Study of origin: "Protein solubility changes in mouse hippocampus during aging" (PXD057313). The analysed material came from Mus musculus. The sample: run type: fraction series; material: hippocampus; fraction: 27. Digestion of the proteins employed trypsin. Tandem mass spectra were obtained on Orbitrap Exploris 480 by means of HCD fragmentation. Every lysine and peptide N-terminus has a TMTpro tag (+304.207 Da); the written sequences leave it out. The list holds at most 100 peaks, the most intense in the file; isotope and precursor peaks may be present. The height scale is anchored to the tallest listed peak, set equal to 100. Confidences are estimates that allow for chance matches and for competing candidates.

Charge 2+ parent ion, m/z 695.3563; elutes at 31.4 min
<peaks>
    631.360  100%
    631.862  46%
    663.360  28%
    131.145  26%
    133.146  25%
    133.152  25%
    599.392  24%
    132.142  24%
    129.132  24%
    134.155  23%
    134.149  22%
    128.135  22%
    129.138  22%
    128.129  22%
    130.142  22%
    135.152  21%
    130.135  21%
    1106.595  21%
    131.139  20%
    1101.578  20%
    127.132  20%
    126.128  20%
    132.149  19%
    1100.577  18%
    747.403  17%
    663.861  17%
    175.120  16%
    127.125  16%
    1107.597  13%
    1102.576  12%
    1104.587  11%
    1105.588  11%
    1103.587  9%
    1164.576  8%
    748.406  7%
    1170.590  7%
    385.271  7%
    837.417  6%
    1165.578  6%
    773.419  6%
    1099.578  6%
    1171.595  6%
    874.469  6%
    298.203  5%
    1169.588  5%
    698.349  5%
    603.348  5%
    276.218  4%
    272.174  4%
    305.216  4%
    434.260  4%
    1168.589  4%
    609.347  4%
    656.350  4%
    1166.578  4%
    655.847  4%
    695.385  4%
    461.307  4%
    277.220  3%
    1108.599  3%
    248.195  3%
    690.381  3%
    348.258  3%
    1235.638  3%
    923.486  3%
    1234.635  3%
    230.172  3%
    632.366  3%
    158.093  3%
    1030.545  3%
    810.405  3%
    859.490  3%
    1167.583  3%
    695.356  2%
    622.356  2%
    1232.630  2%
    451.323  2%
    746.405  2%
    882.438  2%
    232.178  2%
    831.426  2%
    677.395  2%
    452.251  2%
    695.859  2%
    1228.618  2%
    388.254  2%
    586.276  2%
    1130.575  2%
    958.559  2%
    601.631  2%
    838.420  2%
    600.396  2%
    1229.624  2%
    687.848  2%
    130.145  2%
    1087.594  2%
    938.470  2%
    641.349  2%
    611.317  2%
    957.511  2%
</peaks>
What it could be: {"M[Oxidation]TM[Oxidation]SSLVER": "90%"}
Mods: oxidation on M1 and oxidation on M3 | Elemental formula: C50[13C]7H101N13[15N]2O20S2 | Bond coverage: 5 of 8 | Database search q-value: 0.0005 | Precursor neutral mass: 1388.698 Da | Residues whose order the peaks leave open: S5-E8
Ion assignments:
- reporter, 126.128
- reporter, 127.125
- reporter, 127.132
- reporter, 128.129
- reporter, 128.135
- reporter, 129.132
- reporter, 129.138
- reporter, 130.135
- reporter, 130.142
- reporter, 130.145
- reporter, 131.139
- reporter, 131.145
- reporter, 132.142
- reporter, 132.149
- reporter, 133.146
- reporter, 133.152
- reporter, 134.149
- reporter, 134.155
- reporter, 135.152
- y1-NH3, 158.093
- y1, 175.120
- whole tag, 305.216
- b1, 452.251
- y5, 603.348
- p-CH4SO 2+, 663.360
- p-CH4SO 2+ isotope, 663.861
- y6, 690.381
- p 2+, 695.356
- p 2+ isotope, 695.859
- y7-CH4SO, 773.419
- b5-CH4SO, 810.405
- y7, 837.417
- y7 isotope, 838.420
- y8-CH4SO, 874.469
- b6-CH4SO, 923.486
- y8, 938.470